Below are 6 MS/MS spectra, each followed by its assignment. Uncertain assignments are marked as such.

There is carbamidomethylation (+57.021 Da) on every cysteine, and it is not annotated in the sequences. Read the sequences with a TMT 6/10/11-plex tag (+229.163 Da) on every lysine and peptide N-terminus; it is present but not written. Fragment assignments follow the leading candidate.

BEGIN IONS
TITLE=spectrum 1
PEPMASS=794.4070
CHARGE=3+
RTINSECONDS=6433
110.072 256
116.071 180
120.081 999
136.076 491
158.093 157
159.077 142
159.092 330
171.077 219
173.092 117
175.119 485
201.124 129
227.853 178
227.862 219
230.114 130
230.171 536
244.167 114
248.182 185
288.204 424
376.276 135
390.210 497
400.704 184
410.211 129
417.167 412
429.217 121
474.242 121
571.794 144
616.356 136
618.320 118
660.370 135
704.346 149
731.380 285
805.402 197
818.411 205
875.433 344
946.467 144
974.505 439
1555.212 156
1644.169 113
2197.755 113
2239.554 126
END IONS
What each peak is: H immonium at 110.072, F immonium at 120.081, y(1)-NH3 at 158.093, y(1) at 175.119, b(2)++ at 244.167, y(14)++ at 731.380, b(12)++ at 818.411, b(14)++ at 875.433
Shortlist: {"TRVCSSFSHAICGGVLSASR": "tentative, 45%", "something else": "tentative, 55%"}

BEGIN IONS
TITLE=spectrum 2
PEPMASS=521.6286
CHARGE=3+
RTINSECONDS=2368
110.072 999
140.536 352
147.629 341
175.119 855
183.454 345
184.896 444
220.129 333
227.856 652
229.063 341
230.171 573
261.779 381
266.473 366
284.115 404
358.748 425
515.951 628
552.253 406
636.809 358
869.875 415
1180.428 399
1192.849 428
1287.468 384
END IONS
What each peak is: no assignments
Shortlist: none found

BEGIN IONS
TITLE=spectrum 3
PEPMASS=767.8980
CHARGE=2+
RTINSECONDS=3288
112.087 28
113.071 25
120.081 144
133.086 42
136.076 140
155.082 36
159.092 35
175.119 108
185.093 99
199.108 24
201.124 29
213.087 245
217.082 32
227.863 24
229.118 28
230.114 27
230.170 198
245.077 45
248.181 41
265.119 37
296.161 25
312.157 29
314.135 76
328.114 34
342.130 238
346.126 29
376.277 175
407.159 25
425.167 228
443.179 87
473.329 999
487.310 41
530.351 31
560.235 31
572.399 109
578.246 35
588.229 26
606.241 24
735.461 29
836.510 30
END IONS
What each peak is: no assignments
Shortlist: no peptide assigned

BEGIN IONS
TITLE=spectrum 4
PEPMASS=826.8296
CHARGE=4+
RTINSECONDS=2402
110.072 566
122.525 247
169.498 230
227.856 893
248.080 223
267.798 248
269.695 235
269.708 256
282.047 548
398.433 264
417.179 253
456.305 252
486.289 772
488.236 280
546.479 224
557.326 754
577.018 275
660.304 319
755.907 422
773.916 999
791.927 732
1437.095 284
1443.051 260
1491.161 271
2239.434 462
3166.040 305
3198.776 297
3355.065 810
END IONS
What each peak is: no assignments
Shortlist: not identified

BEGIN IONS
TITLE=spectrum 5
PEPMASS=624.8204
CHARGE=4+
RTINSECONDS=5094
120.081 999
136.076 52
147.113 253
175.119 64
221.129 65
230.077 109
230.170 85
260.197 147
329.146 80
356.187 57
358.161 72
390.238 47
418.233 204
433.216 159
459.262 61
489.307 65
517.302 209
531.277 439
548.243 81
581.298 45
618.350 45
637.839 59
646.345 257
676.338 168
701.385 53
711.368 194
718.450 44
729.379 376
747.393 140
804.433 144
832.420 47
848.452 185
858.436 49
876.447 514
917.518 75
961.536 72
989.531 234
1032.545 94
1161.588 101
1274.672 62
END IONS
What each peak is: no assignments
Shortlist: no confident match

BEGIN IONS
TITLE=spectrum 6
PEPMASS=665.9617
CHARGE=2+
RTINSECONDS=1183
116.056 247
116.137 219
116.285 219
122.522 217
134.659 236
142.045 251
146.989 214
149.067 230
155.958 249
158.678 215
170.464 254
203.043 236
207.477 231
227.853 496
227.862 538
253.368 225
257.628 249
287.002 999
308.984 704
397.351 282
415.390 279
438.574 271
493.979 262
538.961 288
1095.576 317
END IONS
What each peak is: no assignments
Shortlist: unassigned

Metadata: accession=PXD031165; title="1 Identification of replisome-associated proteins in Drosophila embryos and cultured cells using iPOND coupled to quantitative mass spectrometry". The sample was taken from Drosophila melanogaster. Experimental condition: extract: iPOND streptavidin pull-down of EdU-labelled nascent chromatin; multiplexed conditions: EdU pulse and thymidine chase replicates. The protease here was trypsin. Fragmentation technique: HCD.